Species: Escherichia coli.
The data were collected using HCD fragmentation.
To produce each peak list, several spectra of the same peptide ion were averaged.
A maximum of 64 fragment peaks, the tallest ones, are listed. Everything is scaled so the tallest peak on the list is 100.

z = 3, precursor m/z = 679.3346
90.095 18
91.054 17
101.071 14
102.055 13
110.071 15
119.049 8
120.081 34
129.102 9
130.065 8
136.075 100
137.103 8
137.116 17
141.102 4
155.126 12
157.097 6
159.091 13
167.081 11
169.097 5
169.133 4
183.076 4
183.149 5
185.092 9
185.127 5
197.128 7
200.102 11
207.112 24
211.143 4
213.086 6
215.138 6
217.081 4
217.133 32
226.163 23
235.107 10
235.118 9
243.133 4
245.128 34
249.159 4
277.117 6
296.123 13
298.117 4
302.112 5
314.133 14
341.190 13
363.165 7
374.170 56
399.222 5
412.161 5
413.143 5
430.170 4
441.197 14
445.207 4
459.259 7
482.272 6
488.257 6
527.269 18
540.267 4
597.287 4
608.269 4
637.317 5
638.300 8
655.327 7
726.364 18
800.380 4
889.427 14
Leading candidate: YAPFEIPSEIYAQWDAK(+8) - secure
Mods: a heavy SILAC label on K17
Monoisotopic mass: 2034.9818 Da
Intensity explained: 76%
Cleavages seen: 9 of 16
From protein: Transketolase 1 (tktA, P27302)
Peak identities: 101.07 immonium Q, 102.06 immonium E, 120.08 immonium F, 136.08 immonium Y, 137.12 y1-H2O, 141.10 internal AP-CO, 155.13 y1, 157.10 internal PS-CO, 159.09 immonium W, 167.08 internal PS-H2O, 169.10 internal AP, 183.15 internal IP-CO, 185.09 internal PS, 200.10 internal AQ, 207.11 a2, 211.14 internal IP, 215.14 internal EI-CO, 217.08 internal SE, 217.13 internal PF-CO, 226.16 y2, 235.11 b2, 243.13 internal EI, 245.13 internal PF, 277.12 internal FE, 296.12 internal PSE-H2O, 302.11 internal WD, 314.13 internal PSE, 341.19 y3, 363.17 internal YAQ, 374.17 internal PFE, 430.17 internal QWD, 445.21 internal APFE, 527.27 y4, 608.27 b5, 637.32 y5-H2O, 638.30 y5-NH3, 655.33 y5, 726.36 y6, 889.43 y7